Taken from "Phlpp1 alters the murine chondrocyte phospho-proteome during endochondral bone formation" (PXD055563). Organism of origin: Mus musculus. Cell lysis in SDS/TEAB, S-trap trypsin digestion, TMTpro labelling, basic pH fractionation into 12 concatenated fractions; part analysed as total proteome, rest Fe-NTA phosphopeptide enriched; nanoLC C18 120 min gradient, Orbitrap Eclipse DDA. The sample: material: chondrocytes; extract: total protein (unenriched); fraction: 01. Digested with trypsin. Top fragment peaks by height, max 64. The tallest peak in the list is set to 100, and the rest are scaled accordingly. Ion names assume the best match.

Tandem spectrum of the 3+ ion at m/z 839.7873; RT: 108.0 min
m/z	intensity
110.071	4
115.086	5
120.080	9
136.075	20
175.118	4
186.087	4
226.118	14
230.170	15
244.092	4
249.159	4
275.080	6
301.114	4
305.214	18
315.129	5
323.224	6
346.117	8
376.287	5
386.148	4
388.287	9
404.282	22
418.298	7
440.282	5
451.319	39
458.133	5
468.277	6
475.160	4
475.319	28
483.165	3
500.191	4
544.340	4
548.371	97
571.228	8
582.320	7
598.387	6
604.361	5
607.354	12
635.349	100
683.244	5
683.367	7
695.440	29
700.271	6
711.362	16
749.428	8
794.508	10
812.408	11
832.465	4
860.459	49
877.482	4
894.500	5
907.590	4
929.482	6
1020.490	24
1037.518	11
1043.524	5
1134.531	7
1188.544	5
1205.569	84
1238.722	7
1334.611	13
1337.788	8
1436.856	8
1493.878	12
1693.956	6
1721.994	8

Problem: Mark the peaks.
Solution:
* 635.349 = b(3)
* 548.371 = y(2)
* 1205.569 = b(8)
* 860.459 = b(5)
* 451.319 = y(1)
* 695.440 = y(3)
* 475.319 = b(2)
* 1020.490 = b(6)
* 404.282 = b(1)
* 136.075 = immonium Y
* 305.214 = intact tag
* 226.118 = internal PQ
* 1334.611 = b(9)
* 607.354 = a(3)
* 794.508 = y(4)
* 120.080 = immonium F
* 571.228 = internal PQC(cam)NA
* 346.117 = internal C(cam)NA
* 749.428 = y(10)^2
* 1134.531 = b(7)
* 275.080 = internal C(cam)N
* 700.271 = internal PQC(cam)NAE
* 1188.544 = b(8)-17
* 376.287 = a(1)
* 315.129 = internal NAE
* 475.160 = internal C(cam)NAE
* 500.191 = internal PQC(cam)N
* 907.590 = y(5)
* 186.087 = internal NA
* 386.148 = internal C(cam)PQ
* 832.465 = a(5)

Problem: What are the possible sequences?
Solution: (tmtpro)-VAC(cam)PQC(cam)NAEYLIVFPK(tmtpro)
Probability: 99%
Competing matches: none

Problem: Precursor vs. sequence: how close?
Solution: Error -0.6 ppm vs. calculated m/z 839.7878.